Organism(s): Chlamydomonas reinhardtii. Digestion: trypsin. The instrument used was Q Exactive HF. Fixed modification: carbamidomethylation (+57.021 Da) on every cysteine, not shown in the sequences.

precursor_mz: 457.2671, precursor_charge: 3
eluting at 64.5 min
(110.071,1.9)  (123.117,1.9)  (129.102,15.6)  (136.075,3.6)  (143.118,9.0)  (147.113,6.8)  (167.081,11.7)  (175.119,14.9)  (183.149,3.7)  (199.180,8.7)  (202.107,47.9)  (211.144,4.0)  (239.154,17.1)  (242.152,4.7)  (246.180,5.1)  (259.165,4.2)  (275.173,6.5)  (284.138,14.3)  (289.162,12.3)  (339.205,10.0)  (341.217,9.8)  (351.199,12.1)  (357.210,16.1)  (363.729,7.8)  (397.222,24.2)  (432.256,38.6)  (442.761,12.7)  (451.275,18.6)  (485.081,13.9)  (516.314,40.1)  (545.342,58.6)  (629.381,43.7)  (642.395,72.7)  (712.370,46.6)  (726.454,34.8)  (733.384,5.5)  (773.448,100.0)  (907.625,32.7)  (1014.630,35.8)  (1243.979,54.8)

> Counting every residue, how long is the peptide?
11 residues long.

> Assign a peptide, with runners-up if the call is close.
* (pyro)-QMIIKDILEKR, 99%

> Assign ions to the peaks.
175.119 = y1, 432.256 = y3, 442.761 = y7-NH3^2, 451.275 = y7^2, 545.342 = y4, 712.370 = b6, 773.448 = y6, 1014.630 = y8

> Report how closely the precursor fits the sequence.
The theoretical m/z is 457.2672, which gives an error of -0.3 ppm.

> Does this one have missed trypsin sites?
2: after K5 and K10.

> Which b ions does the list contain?
b6.

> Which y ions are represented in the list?
y1, y3, y4, y6, y7 and y8.